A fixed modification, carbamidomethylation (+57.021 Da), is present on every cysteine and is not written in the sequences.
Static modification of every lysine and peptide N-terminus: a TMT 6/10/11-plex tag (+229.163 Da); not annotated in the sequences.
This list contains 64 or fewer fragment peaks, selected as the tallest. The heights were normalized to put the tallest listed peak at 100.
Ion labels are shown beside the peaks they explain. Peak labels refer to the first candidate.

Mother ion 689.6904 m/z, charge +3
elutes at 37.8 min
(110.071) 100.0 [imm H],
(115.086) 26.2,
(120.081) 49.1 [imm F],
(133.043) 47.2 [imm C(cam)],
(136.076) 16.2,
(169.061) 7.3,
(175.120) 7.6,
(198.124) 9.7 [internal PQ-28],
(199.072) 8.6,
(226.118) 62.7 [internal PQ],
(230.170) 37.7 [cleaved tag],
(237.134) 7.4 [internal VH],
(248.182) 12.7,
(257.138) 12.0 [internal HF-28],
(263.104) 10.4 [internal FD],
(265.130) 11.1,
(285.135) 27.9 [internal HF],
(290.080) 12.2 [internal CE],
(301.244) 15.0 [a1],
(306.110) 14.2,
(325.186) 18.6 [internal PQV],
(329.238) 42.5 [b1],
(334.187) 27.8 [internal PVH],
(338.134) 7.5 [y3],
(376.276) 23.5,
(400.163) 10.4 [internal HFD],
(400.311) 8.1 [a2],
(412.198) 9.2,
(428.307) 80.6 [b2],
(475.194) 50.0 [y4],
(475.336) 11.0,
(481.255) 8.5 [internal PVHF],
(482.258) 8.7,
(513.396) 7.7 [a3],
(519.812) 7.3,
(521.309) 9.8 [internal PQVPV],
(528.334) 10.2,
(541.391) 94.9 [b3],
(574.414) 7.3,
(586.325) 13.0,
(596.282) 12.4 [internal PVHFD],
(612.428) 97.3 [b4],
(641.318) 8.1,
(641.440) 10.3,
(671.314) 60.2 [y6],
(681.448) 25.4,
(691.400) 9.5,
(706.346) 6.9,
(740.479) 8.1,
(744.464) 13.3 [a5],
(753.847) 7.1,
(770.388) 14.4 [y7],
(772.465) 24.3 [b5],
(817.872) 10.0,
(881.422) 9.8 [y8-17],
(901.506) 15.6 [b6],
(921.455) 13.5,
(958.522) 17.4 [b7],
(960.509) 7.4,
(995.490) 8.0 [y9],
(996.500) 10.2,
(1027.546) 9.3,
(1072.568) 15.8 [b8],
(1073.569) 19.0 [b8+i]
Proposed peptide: VVIACEGNPQVPVHFDG, probability 99%
Modifications: only the fixed ones | Formula: C89[13C]4H144N23[15N]O27S | Calculated monoisotopic mass: 2066.0458 Da | Explained intensity: 77% | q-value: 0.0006 | Precursor neutral mass: 2066.049 Da | Order not shown by the fragments: P9-Q10, P12-V13, F15-G17

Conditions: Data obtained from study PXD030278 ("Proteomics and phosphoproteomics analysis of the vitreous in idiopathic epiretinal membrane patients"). This sample is of Homo sapiens origin. Experimental condition: material: vitreous humor. The proteins were cleaved with trypsin. Instrument used: Orbitrap Exploris 480. Fragmentation used: HCD.